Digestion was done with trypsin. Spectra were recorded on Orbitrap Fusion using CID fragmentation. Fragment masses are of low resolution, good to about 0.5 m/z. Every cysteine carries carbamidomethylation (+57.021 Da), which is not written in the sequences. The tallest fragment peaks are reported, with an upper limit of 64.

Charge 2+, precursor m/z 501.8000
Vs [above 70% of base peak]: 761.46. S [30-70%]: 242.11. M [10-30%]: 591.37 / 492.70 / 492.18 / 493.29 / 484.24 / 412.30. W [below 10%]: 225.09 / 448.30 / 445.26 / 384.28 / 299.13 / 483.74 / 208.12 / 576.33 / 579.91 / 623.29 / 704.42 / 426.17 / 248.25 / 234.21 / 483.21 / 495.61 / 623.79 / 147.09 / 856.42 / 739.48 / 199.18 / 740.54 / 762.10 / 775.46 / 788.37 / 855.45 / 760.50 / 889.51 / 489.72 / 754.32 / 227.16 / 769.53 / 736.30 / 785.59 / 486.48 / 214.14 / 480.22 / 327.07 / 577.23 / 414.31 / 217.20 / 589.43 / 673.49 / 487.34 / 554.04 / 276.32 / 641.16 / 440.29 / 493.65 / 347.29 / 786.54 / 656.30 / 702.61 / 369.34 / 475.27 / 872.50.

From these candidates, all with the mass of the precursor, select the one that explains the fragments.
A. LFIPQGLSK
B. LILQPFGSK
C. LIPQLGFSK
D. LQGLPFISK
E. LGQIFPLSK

It is D, LQGLPFISK. Counting the matched b and y ions gives 8 for A, 7 for B, 8 for C, 14 for D and 12 for E.

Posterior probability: 0.99
Labelled peaks: 147.09 is y1, 225.09 is b2-NH3, 234.21 is y2, 242.11 is b2, 299.13 is b3, 384.28 is a4, 412.30 is b4, 445.26 is y8++, 492.70 is p-H2O++, 591.37 is y5, 704.42 is y6, 761.46 is y7, 769.53 is b7, 856.42 is b8, 889.51 is y8